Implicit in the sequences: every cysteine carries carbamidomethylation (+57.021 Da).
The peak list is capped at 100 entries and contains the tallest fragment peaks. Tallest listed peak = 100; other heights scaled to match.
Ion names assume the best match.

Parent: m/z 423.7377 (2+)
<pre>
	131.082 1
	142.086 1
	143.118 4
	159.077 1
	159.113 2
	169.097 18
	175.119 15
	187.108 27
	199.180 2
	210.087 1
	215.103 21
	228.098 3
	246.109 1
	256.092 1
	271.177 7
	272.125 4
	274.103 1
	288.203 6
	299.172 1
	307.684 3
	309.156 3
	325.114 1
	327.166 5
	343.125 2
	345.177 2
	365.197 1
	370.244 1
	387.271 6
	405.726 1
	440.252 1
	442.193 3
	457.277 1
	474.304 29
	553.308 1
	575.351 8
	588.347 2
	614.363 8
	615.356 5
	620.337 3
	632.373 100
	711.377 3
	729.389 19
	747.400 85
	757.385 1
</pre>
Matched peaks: 175.119 = y1 +R, 288.203 = y2 +L, 387.271 = y3 +V, 474.304 = y4 +S, 575.351 = y5 +T, 632.373 = y6 +G, 747.400 = y7 +D, 215.103 = b2 +VD, 272.125 = b3 +G, 271.177 = y2-NH3, 370.244 = y3-NH3, 457.277 = y4-NH3, 614.363 = y6-H2O, 307.684 = y6-H2O^2, 729.389 = y7-H2O, 365.197 = y7-H2O^2, 442.193 = b5-H2O, 187.108 = a2, 131.082 = int GT-CO, 159.077 = int GT, 228.098 = int GTS-H2O, 246.109 = int GTS, 256.092 = int DGT-H2O, 274.103 = int DGT, 345.177 = int GTSV
Best match: VDGTSVLR, probability 0.99
Modifications: none; Monoisotopic mass: 845.4607 Da; Error: +0.2 ppm; Stretches of unproven order: none

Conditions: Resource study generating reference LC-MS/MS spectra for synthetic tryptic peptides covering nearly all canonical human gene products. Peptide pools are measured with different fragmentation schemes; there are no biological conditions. The spectra were recorded with HCD fragmentation. The sample consists of synthetic peptides.